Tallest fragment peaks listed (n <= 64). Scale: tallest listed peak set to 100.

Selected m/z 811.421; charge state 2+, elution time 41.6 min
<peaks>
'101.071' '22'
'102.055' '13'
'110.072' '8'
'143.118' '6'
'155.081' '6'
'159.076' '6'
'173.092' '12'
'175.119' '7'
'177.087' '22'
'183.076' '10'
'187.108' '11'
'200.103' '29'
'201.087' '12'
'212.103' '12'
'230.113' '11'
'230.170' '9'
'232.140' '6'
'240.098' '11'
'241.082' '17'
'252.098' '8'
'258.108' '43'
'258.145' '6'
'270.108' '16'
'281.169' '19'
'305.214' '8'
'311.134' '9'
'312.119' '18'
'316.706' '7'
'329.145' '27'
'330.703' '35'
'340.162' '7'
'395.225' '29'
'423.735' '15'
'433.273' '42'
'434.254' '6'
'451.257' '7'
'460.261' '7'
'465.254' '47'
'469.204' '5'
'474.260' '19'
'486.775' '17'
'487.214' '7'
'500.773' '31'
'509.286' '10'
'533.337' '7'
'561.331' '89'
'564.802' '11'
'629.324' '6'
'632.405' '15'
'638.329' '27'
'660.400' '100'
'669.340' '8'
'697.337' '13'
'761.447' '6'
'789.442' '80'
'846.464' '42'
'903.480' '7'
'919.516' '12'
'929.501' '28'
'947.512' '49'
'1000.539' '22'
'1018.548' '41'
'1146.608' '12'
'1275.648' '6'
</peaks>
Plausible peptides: {"[+304.2071]-QQVEGTAQEAVSA": "very strong, 99%"}
Modified residues: a TMTpro tag on the N-terminus
Molecular formula: C61[13C]7H113N17[15N]2O26
Calculated monoisotopic mass: 1620.8280 Da
Intensity explained: 65%
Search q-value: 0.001
Species: Homo sapiens
Measured neutral mass: 1620.827 Da
Cleavage: one end was not made by the enzyme
Peak assignments:
| m/z | ion |
|---|---|
| 101.071 | imm(Q) |
| 102.055 | imm(E) |
| 155.081 | internal-TA-H2O |
| 159.076 | y2-H2O |
| 173.092 | internal-TA |
| 177.087 | y2 |
| 183.076 | internal-EA-H2O |
| 187.108 | internal-VS |
| 200.103 | internal-AQ |
| 201.087 | internal-EA |
| 212.103 | internal-GTA-H2O |
| 230.113 | internal-GTA |
| 240.098 | internal-QE-H2O |
| 258.108 | internal-QE |
| 258.145 | y3-H2O |
| 305.214 | tag ion |
| 311.134 | internal-AQE-H2O |
| 329.145 | internal-AQE |
| 433.273 | b1 |
| 533.337 | a2 |
| 561.331 | b2 |
| 632.405 | a3 |
| 660.400 | b3 |
| 761.447 | a4 |
| 789.442 | b4 |
| 846.464 | b5 |
| 919.516 | a6 |
| 929.501 | b6-H2O |
| 947.512 | b6 |
| 1000.539 | b7-H2O |
| 1018.548 | b7 |
| 1146.608 | b8 |
| 1275.648 | b9 |

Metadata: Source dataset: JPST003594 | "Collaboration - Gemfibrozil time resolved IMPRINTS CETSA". The sample under study is from Homo sapiens. The sample: strain: PC3; fraction: 17. The peptides result from digestion with trypsin. Fragment spectra were generated by HCD and measured on Q Exactive.